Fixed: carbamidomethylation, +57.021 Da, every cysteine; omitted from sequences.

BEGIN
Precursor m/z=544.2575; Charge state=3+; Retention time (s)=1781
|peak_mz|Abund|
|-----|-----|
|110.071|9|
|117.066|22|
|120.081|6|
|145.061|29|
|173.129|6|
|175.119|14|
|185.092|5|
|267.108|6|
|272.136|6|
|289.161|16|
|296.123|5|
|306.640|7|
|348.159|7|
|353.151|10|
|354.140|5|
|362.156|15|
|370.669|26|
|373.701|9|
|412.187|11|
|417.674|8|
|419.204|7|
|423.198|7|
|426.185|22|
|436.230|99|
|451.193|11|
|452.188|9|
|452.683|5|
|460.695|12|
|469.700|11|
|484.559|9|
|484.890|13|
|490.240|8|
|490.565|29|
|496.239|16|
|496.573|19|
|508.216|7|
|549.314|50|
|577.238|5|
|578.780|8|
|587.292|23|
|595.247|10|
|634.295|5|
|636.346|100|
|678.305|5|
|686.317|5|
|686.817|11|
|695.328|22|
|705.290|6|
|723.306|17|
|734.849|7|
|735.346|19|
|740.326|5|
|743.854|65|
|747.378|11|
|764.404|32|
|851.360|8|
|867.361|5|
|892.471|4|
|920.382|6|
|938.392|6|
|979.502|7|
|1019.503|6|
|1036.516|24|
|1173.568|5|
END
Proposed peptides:
1) GSPSEHGSQQSIFNR [99%]
PTMs: none
Formula: C67H103N23O25
Error: +0.7 ppm
Matched intensity: 71%
From protein: Calpain-13 (CAPN13, Q6MZZ7)
Position in protein: 494-508
Order taken from the database: G1-S2, S4-E5
Identified fragments:
175.119	y1
289.161	y2
436.230	y3
549.314	y4
636.346	y5
764.404	y6
892.471	y7
979.502	y8
1036.516	y9
1173.568	y10
587.292	y10(2+)
695.328	y12(2+)
743.854	y13(2+)
496.239	y13(3+)
145.061	b2
595.247	b6
867.361	b9
272.136	y2-NH3
419.204	y3-NH3
747.378	y6-NH3
373.701	y6-H2O(2+)
578.780	y10-NH3(2+)
686.317	y12-H2O(2+)
686.817	y12-NH3(2+)
734.849	y13-H2O(2+)
735.346	y13-NH3(2+)
577.238	b6-H2O
117.066	a2
185.092	int SP
267.108	int EH
354.140	int SEH
451.193	int PSEH
508.216	int PSEHG
110.071	imm(H)
120.081	imm(F)
496.573	y13(3+)+i

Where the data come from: This one is from Homo sapiens. The peptides come from proteins digested with trypsin. Fragmentation method: HCD.